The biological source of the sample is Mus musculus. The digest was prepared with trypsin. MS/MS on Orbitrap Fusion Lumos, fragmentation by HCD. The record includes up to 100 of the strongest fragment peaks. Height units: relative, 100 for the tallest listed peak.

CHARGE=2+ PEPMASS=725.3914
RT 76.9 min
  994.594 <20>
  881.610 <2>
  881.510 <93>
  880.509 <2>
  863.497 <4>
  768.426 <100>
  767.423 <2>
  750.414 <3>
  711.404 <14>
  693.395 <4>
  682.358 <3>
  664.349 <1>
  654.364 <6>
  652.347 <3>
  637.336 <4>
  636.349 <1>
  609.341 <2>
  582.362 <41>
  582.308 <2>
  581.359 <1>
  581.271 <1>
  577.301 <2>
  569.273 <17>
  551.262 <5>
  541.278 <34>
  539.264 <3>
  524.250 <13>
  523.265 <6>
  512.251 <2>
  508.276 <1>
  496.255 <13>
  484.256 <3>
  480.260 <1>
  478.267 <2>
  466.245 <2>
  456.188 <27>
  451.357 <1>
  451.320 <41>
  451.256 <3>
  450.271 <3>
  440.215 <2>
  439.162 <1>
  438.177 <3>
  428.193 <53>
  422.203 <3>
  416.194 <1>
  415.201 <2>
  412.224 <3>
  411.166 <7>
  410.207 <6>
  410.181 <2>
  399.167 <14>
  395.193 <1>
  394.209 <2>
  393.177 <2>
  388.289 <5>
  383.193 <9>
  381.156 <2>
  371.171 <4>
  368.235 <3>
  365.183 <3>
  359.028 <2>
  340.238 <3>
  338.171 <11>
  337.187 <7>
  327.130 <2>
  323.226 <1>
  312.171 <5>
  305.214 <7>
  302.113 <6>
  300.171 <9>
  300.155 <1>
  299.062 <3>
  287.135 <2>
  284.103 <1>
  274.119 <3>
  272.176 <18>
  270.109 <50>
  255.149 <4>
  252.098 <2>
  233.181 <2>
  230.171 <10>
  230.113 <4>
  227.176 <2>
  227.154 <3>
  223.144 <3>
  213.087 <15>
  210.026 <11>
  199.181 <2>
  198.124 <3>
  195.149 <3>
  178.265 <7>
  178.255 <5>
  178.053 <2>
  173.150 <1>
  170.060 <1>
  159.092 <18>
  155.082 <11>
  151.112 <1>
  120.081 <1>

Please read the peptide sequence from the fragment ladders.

Precursor neutral mass is 1448.768 Da (m/z 725.3914, charge state 2+).

Start at 19.018 (water plus a proton) and follow the y series from the C-terminus:
y1 451.320: +432.302 = K(+304.21)
y2 582.362: +131.042 = M
y3 711.404: +129.042 = E
y4 768.426: +57.022 = G
y5 881.510: +113.084 = L/I
y6 994.594: +113.084 = L/I
From the last y ion to the whole peptide (MH+): 455.18 = an open gap

From the N-terminus, the b series, with one proton (1.007) as its origin:
b2 155.082: +154.075 = possibly G + P (order not shown)
b3 270.109: +115.027 = D
b4 456.188: +186.079 = W
b5 569.273: +113.085 = L/I
b6 682.358: +113.085 = L/I

Combined: (154.075 Da)DWLLGEMK[+304.2071]. These steps give only the mass of each gap. Any L could be I.

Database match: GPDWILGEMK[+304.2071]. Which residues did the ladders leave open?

Gap 154.075 -> GP (154.074)
Peptide mass: 1448.766 Da (calculated).

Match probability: 0.99
Peaks accounted for: 155.082 b2; 159.092 immonium W; 199.181 IL-CO internal; 213.087 PD internal; 227.176 IL internal; 252.098 b3-H2O; 270.109 b3; 272.176 WI-CO internal; 274.119 DW-CO internal; 300.155 LGE internal; 300.171 WI internal; 302.113 DW internal; 305.214 tag ion; 399.167 PDW internal; 415.201 DWI internal; 428.193 a4; 438.177 b4-H2O; 451.320 y1; 456.188 b4; 512.251 PDWI internal; 541.278 a5; 551.262 b5-H2O; 569.273 b5; 582.362 y2; 654.364 a6; 664.349 b6-H2O; 682.358 b6; 693.395 y3-H2O; 711.404 y3; 750.414 y4-H2O; 768.426 y4; 863.497 y5-H2O; 881.510 y5; 994.594 y6